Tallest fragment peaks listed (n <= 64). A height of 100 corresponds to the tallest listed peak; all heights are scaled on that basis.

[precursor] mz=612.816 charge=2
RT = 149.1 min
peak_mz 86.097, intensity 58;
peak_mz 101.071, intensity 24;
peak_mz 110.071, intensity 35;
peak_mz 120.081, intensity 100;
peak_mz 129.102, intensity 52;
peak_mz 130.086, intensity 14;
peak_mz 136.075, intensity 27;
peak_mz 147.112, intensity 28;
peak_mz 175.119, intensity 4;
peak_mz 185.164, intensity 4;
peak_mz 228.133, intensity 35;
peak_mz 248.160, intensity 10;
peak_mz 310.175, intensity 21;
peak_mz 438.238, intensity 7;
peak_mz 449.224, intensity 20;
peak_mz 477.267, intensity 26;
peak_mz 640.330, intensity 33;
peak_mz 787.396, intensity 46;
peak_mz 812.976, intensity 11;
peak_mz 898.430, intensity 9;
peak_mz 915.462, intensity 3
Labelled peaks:
  147.112 y1
  248.160 y2
  477.267 y4
  640.330 y5
  787.396 y6
  915.462 y7
  310.175 b3
  438.238 b4
  129.102 y1-H2O
  130.086 y1-NH3
  898.430 y7-NH3
  449.224 y7-H2O++
  228.133 int VQ
  101.071 Q immonium
  120.081 F immonium
  136.075 Y immonium
Putative peptide: (pyro)-QVVQFYTQTK
Assignment confidence: 99%
Mods: cyclisation to pyroglutamate on the N-terminus; Formula: C57H85N13O17; Matched intensity: 80%; Cleavages seen: 6 of 9; Source protein: methylmalonate-semialdehyde dehydrogenase (CoA acylating) (mmsA-II, Q88E01); Organism: Pseudomonas putida; Residues the ladder does not order: Q1-V3, T7-Q8

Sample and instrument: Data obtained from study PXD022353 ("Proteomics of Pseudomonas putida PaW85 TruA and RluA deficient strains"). The sample analysed here came from Pseudomonas putida KT2440. The sample: strain: PaW85 (KT2440 isogenic); material: whole cells; genotype: wild type; medium: M9 glucose + casamino acids; time: mid-log phase. Protein cleavage by trypsin. MS instrument: LTQ Orbitrap XL.